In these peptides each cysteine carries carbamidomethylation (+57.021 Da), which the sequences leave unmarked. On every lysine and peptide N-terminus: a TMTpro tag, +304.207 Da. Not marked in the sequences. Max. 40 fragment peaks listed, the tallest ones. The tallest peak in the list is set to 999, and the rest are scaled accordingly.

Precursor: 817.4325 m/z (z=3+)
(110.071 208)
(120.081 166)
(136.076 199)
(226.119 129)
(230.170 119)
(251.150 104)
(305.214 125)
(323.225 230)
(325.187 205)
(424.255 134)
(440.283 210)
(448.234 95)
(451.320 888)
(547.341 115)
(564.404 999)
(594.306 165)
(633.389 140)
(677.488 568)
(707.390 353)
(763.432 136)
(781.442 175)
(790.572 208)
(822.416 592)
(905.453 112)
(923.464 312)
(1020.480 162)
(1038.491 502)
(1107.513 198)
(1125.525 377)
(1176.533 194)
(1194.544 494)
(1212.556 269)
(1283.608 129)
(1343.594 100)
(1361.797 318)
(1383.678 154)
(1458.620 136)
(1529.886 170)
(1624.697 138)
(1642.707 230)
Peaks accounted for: {"451.320": "y1", "564.404": "y2", "677.488": "y3", "790.572": "y4", "594.306": "b3", "707.390": "b4", "822.416": "b5", "923.464": "b6", "1038.491": "b7", "1125.525": "b8", "1212.556": "b9", "1343.594": "b10", "1458.620": "b11", "905.453": "b6-H2O", "1020.480": "b7-H2O", "1107.513": "b8-H2O", "1194.544": "b9-H2O", "1642.707": "b13-H2O", "305.214": "whole tag"}
Peptide candidates: {"SDSLDTDSSMDTTLILK": "99%"}
Modified residues: only the fixed ones
Calculated monoisotopic mass: 2449.2755 Da
Intensity explained: 66%
Backbone bonds with an ion: 13 of 16
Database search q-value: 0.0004
Neutral mass: 2449.276 Da
Order taken from the database: S1-S3

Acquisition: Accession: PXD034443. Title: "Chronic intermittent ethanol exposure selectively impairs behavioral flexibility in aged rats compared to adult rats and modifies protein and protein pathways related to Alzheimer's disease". Sample from Rattus norvegicus. Experimental condition: material: hippocampus; time: young adult (8 weeks old at start); tmt mix: ethanol gavage and water gavage rats; fraction: 19. Proteolysis was carried out with trypsin. Instrument of acquisition: Q Exactive HF.